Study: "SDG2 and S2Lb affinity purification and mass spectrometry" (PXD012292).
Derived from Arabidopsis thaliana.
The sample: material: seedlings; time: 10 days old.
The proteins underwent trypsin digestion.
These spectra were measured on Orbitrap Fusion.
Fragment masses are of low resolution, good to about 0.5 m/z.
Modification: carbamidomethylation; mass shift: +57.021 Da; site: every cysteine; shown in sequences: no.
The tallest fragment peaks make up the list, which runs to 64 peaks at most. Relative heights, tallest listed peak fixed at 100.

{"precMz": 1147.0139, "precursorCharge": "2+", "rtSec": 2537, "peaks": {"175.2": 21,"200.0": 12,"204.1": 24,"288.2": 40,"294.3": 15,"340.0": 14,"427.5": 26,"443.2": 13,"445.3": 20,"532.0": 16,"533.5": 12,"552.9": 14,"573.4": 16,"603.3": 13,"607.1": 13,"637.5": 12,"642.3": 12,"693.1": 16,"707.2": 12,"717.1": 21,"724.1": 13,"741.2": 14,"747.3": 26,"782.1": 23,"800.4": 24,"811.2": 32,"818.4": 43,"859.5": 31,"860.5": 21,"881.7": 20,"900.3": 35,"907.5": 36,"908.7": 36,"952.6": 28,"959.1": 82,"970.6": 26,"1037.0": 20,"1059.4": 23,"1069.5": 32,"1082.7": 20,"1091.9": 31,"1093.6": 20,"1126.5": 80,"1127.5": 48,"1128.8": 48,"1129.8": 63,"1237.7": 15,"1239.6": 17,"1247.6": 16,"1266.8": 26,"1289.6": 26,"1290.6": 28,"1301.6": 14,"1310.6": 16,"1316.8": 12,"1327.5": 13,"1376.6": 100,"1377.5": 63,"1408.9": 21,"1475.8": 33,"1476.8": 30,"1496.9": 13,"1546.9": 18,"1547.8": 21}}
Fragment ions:
  294.3 y2 +FK
  724.1 y6
  811.2 y7 +S
  1069.5 y10 +SGN
  1126.5 y11 +G
  1289.6 y12 +Y
  1376.6 y13 +S
  1475.8 y14 +V
  1546.9 y15 +A
  881.7 y17 2+ +SQ
  445.3 b5
  747.3 b8 +SSQ
  818.4 b9 +A
  907.5 y8-H2O
  340.0 b4-H2O
  800.4 b9-H2O
  1127.5 y11 iso1
  1377.5 y13 iso1
  1476.8 y14 iso1
Putative peptide: SAAQSSSQAVSYGSGNSDTDVFK (prob. 99%)
Modified residues: none; Elemental formula: C94H145N27O40; Precursor mass error: -0.4 ppm; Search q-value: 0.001; Measured neutral mass: 2292.013 Da